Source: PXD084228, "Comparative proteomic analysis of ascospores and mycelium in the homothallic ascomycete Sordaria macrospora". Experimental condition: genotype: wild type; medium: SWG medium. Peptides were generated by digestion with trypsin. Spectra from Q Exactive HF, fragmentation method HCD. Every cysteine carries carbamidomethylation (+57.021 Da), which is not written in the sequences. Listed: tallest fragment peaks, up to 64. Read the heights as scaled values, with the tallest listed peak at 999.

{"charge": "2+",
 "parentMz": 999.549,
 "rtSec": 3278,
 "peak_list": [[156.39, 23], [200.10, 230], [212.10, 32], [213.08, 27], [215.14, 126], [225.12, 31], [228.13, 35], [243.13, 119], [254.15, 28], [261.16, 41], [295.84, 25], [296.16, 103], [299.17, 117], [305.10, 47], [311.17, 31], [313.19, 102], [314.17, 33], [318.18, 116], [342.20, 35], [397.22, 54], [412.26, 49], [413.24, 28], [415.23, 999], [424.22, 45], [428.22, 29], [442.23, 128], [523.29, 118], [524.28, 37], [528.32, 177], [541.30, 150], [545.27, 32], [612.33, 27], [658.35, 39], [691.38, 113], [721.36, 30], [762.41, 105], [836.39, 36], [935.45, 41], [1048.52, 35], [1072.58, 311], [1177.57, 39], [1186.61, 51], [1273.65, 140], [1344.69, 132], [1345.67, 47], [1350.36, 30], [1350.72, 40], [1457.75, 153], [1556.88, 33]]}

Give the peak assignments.
y3 +GGK 261.16; y4 +G 318.18; y5 +P 415.23; y6 +L 528.32; y7 +Y 691.38; y8 +A 762.41; y11 +PNV 1072.58; y12 +N 1186.61; y13 +S 1273.65; y14 +A 1344.69; y15 +L 1457.75; b2 +EI 243.13; b3 +A 314.17; b4 +Q 442.23; b5 +V 541.30; b2-H2O 225.12; b3-H2O 296.16; b4-H2O 424.22; b5-H2O 523.29; b5-NH3 524.28; a2 215.14; AQ internal 200.10; NP internal 212.10; QV internal 228.13; AQV internal 299.17; PNV internal 311.17; IAQ internal 313.19; IAQV internal 412.26; PNVAYL internal 658.35

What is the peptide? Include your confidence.
EIAQVLASNPNVAYLPGGGK
ID confidence: 90%

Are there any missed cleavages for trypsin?
No, none.

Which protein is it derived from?
Prohibitin (SMACR_05532, A0A8S9A1Q8), residues 246 to 265.